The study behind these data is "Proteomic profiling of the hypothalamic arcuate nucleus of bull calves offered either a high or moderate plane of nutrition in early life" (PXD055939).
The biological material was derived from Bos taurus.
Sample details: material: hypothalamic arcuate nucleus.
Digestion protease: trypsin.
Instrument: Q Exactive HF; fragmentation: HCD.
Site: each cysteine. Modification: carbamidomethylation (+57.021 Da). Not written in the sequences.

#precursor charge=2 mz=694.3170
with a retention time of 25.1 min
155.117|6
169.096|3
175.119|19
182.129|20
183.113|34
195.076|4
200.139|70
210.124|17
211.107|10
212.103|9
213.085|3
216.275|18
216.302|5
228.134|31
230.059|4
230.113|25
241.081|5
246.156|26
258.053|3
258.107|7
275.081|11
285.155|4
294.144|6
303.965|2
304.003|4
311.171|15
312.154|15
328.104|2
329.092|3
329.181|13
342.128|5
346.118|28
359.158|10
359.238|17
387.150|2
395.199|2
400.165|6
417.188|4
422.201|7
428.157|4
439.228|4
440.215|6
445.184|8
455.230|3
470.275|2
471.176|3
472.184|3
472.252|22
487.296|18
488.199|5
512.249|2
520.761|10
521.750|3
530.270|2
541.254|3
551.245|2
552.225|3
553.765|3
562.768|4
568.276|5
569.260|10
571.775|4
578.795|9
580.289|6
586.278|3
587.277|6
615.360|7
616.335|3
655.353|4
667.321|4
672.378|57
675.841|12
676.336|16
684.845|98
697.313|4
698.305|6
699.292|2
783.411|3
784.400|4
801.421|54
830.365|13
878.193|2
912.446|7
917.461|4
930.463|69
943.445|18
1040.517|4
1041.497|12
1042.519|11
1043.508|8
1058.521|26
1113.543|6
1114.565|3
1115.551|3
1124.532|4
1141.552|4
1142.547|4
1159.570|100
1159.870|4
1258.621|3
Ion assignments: 472.252 (y4), 587.277 (y5), 830.365 (y7), 943.445 (y8), 1042.519 (y9), 1113.543 (y10), 275.081 (b2), 346.118 (b3), 445.184 (b4), 455.230 (y4-NH3), 698.305 (y6-H2O), 699.292 (y6-NH3), 258.053 (b2-NH3), 328.104 (b3-H2O), 329.092 (b3-NH3), 428.157 (b4-NH3)
Best match: CNAVINEDPNNK
Probability correct: 0.90
Chemical formula: C55H90N18O22S
From protein: plus-end-directed kinesin ATPase (KIF1A, A0A3Q1M6P0)
Organism: Bos taurus
Neutral mass: 1386.619 Da
Residues the ladder does not order: C1-N2, N6-E7, P9-K12
Probably mixed in: QVTQEEGQQLAR/2 at m/z 693.85, with 175.119 (y1), 228.134 (b2), 246.156 (y2), 329.181 (b3), 359.238 (y3), 487.296 (y4), 615.360 (y5), 672.378 (y6), 801.421 (y7), 930.463 (y8), 1058.521 (y9), 1141.552 (b10), 1159.570 (y10)